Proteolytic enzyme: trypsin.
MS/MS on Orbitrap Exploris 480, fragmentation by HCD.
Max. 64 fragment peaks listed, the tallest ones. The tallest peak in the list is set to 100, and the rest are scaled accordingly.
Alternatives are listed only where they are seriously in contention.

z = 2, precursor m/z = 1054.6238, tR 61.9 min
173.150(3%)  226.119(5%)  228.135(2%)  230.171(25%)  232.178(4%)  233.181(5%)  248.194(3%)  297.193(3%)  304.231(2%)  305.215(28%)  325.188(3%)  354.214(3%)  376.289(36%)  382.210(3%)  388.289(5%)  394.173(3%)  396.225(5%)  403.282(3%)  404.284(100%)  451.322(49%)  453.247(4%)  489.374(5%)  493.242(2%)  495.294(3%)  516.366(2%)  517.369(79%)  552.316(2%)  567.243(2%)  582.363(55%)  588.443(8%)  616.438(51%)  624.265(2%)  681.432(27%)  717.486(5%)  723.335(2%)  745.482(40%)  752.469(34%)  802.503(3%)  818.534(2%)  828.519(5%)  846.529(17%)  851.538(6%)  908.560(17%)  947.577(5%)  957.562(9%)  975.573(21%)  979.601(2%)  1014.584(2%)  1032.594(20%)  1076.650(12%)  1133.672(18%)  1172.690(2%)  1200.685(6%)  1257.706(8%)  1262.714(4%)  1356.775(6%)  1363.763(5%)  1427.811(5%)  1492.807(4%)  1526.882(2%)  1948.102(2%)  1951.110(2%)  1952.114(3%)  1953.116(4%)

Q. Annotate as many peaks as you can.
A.
ion	m/z
internal-GPA	226.119
internal-AGV	228.135
intact tag	305.215
internal-PAGV	325.188
a1	376.289
internal-PAGVA	396.225
b1	404.284
y1	451.322
a2	489.374
internal-PAGVAV	495.294
b2	517.369
y2	582.363
a3	588.443
b3	616.438
y3	681.432
a4	717.486
b4	745.482
y4	752.469
a5	818.534
b5-18	828.519
b5	846.529
y5	851.538
y6	908.560
a6	947.577
b6-18	957.562
b6	975.573
y7	979.601
b7-18	1014.584
b7	1032.594
y8	1076.650
y9	1133.672
a9	1172.690
b9	1200.685
b10	1257.706
y10	1262.714
b11	1356.775
y11	1363.763
b12	1427.811
y12	1492.807
b13	1526.882

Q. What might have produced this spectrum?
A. [+304.2071]-VLVETEGPAGVAVMK[+304.2071]
Confidence: 0.99

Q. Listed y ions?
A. y1, y2, y3, y4, y5, y6, y7, y8, y9, y10, y11 and y12.

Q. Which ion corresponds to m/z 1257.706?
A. Assignment for m/z 1257.706: b10, i.e. the first 10 residues (VLVETEGPAG), charge 1+.

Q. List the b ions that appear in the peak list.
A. b1, b2, b3, b4, b5, b6, b7, b9, b10, b11, b12 and b13.

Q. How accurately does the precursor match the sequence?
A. Error +5.8 ppm vs. calculated m/z 1054.6177.